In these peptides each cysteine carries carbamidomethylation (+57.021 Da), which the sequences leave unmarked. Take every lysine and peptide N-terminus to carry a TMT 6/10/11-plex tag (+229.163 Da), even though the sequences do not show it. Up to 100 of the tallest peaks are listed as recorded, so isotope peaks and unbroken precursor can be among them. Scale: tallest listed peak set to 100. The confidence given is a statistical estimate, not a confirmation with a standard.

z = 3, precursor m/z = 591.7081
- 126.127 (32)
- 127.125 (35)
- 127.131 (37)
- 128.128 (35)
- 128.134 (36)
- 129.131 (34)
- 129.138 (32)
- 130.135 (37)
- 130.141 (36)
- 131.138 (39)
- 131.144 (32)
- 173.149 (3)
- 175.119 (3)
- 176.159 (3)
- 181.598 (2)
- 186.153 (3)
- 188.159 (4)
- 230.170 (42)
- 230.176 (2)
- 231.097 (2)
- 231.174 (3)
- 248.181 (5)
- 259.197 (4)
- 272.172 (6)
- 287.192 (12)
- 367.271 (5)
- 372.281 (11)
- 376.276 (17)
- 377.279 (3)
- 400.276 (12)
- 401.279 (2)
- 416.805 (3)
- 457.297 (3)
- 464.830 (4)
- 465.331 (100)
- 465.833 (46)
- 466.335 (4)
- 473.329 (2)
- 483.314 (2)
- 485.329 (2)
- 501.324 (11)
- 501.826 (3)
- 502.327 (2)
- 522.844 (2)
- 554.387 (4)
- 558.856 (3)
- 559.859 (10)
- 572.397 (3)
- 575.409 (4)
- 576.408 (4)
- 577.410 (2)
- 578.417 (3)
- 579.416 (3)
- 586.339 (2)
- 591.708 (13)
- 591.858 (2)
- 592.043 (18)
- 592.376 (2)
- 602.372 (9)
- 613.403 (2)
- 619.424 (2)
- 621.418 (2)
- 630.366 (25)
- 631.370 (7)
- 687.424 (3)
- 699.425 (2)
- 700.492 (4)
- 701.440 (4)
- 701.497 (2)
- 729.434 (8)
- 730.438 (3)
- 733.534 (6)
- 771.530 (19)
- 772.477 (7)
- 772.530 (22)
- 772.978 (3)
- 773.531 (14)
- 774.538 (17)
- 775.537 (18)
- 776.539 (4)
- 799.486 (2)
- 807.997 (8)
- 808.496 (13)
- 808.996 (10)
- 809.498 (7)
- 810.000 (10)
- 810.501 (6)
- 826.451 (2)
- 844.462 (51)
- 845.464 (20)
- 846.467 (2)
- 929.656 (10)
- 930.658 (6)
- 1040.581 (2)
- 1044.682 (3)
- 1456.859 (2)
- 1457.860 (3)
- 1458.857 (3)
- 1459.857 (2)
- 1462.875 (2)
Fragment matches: y1 (376.276) | y2 (733.534) | y2(2+) (367.271) | y3(2+) (416.805) | y4 (929.656) | y4(2+) (465.331) | y5 (1044.682) | y5(2+) (522.844) | y8(2+) (687.424) | b1 (287.192) | b2 (400.276) | b3 (501.324) | b4 (630.366) | b5 (729.434) | b6 (844.462) | b8 (1040.581) | b9(2+) (699.425) | b3-H2O (483.314) | b6-H2O (826.451) | a1 (259.197) | a2 (372.281) | a3 (473.329) | a4 (602.372) | a5 (701.440) | precursor(3+) (591.708) | TE internal (231.097) | PVK internal (554.387) | whole tag (230.170) | tag reporter (126.127) | tag reporter (127.125) | tag reporter (127.131) | tag reporter (128.128) | tag reporter (128.134) | tag reporter (129.131) | tag reporter (129.138) | tag reporter (130.135) | tag reporter (130.141) | tag reporter (131.138) | tag reporter (131.144) | whole tag M+1 (231.174) | y1 M+1 (377.279) | b2 M+1 (401.279) | y4(2+) M+1 (465.833) | y4(2+) M+2 (466.335) | b3 M+1 (502.327) | precursor(3+) M+1 (592.043) | precursor(3+) M+2 (592.376) | b4 M+1 (631.370) | b5 M+1 (730.438) | b6 M+1 (845.464) | b6 M+2 (846.467) | y4 M+1 (930.658)
ID: GLTEVDPVKK
Match confidence: secure
Calculated monoisotopic mass: 1772.1016 Da
Precursor error: +0.5 ppm
Intensity explained: 77%
Cleavages seen: 9 of 9
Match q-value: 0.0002
Order not fixed by the main ion series: none

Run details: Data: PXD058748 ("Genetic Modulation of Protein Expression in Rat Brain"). The sample material stems from Rattus norvegicus. Recorded for this sample: material: whole brain. Protein cleavage by trypsin. Spectra were recorded on Orbitrap Fusion using HCD fragmentation.